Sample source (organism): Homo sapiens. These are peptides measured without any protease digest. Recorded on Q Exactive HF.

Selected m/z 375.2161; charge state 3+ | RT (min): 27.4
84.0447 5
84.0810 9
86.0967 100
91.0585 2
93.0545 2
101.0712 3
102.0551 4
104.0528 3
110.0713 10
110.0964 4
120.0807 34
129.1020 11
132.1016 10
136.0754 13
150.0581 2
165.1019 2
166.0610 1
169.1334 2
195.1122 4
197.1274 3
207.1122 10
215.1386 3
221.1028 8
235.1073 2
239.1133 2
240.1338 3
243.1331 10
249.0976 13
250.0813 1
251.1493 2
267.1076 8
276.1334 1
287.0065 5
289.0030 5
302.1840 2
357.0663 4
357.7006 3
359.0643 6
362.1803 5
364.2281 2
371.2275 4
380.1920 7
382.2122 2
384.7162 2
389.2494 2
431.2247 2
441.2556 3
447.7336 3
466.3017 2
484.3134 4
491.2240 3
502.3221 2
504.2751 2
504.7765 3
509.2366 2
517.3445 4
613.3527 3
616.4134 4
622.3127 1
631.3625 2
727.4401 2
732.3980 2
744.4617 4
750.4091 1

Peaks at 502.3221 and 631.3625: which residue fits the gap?
With a residue mass of 129.0426, glutamate (E) matches the gap of 129.0404.

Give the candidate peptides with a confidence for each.
LEHLEKLEL
P(correct): 99%

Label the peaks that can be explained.
imm. E-H2O (84.0447), imm. K-NH3 (84.0810), imm. L/I (86.0967), imm. E (102.0551), imm. H (110.0713), y1 (132.1016), a2 (215.1386), int. EH-CO (239.1133), b2 (243.1331), int. EH-H2O (249.0976), int. HL (251.1493), int. EH (267.1076), b3-H2O (362.1803), int. LEK (371.2275), b3 (380.1920), y7^2 (441.2556), y4-H2O (484.3134), y4 (502.3221), int. EHLE (509.2366), y5-H2O (613.3527), b5 (622.3127), y5 (631.3625), b6-H2O (732.3980), b6 (750.4091)

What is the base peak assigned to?
Assignment for m/z 86.0967: imm. L/I, i.e. the immonium ion of leucine or isoleucine.

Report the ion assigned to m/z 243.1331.
m/z 243.1331: b2, the first 2 residues (LE), charge 1+.

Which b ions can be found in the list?
b2, b3, b5 and b6.

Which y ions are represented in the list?
y1, y4, y5 and y7.